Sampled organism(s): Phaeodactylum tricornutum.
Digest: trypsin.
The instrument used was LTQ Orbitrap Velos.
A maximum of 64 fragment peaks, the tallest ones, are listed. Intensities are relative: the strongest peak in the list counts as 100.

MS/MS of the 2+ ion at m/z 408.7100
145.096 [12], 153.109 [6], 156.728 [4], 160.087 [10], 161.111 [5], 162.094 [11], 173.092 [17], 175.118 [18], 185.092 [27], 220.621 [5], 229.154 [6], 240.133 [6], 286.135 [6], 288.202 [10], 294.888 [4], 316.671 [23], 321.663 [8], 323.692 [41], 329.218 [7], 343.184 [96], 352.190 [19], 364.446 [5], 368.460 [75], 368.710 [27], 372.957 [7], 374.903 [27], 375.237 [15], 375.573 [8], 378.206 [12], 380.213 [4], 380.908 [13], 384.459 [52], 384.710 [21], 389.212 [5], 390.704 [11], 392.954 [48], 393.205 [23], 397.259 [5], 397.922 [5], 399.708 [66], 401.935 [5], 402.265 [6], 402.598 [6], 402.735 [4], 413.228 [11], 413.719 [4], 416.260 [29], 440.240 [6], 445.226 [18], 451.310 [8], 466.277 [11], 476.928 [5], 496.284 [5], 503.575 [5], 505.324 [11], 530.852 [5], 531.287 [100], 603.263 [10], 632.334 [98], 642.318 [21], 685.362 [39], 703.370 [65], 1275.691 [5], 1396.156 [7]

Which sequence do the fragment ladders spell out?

At charge 2+, a precursor m/z of 408.7100 gives a neutral mass of 815.405 Da.

y series (read from the C-terminus; start 19.018, water plus a proton):
y1 175.118: +156.100 = R
y2 288.202: +113.084 = L/I
y3 416.260: +128.058 = Q
y4 531.287: +115.027 = D
y5 632.334: +101.047 = T
y6 703.370: +71.036 = A
Beyond the last y ion, up to the whole peptide (MH+): 113.04 = A with the terminal +42.01

Series: b; read from: N-terminus; start: a proton (1.007):
b2 185.092: +184.085 = perhaps P + S (order unknown)
b3 286.135: +101.043 = T

Sequence matched: [Acetyl]-AATDQIR (theoretical mass 815.414 Da). Telling L from I takes more than these masses.

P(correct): 99%
Fragment ions: [(145.096, "AT-CO internal"), (173.092, "AT internal"), (175.118, "y1+"), (185.092, "b2+"), (286.135, "b3+"), (288.202, "y2+"), (316.671, "y5++"), (343.184, "y6-H2O++"), (352.190, "y6++"), (399.708, "p-H2O++"), (416.260, "y3+"), (531.287, "y4+"), (632.334, "y5+"), (685.362, "y6-H2O+"), (703.370, "y6+")]